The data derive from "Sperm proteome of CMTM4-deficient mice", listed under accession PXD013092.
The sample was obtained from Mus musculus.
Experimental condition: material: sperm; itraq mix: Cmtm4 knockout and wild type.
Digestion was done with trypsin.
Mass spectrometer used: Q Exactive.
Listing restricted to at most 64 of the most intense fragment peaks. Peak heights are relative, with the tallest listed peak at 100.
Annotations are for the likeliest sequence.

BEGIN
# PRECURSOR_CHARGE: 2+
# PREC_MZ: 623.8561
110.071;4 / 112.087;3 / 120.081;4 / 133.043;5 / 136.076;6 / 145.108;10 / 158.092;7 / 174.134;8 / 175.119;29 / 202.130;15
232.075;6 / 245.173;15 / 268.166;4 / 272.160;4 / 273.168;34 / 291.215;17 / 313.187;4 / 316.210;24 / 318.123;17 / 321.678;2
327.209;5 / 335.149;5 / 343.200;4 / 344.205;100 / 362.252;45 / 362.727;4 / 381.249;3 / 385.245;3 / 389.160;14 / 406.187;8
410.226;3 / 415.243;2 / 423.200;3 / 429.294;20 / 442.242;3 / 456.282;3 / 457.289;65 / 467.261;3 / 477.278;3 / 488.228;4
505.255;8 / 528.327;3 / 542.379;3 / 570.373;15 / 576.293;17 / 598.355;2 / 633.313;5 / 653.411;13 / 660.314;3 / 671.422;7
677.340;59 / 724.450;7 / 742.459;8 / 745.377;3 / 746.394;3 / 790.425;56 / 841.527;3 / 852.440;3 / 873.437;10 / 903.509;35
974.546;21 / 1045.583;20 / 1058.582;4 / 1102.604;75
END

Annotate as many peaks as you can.
y1 at 175.119, y2 at 335.149, y3 at 406.187, y4 at 505.255, y5 at 576.293, y6 at 677.340, y7 at 790.425, y8 at 903.509, y9 at 974.546, y10 at 1045.583, b1 at 202.130, b2 at 273.168, b3 at 344.205, b4 at 457.289, b5 at 570.373, b6 at 671.422, b7 at 742.459, b8 at 841.527, y1-NH3 at 158.092, y2-NH3 at 318.123, y3-NH3 at 389.160, y4-NH3 at 488.228, y6-NH3 at 660.314, b6-H2O at 653.411, b7-H2O at 724.450, a1 at 174.134, a2 at 245.173, a3 at 316.210, a4 at 429.294, a5 at 542.379, int(AC(+57.02)) at 232.075, int(TAV) at 272.160, int(TAVA) at 343.200, int(ITAV) at 385.245, immonium R-NH3 at 112.087, immonium C(cam) at 133.043, whole tag at 145.108

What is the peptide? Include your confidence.
(+144.10)-GAALITAVAC(+57.02)R
ID confidence: 0.99

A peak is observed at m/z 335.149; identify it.
The peak at m/z 335.149 is y2: the last 2 residues (CR), charge 1+.

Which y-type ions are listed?
y1, y2, y3, y4, y5, y6, y7, y8, y9 and y10.

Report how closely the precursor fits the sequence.
Using the theoretical m/z of 623.8565, one obtains an error of -0.7 ppm.

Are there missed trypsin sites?
None present.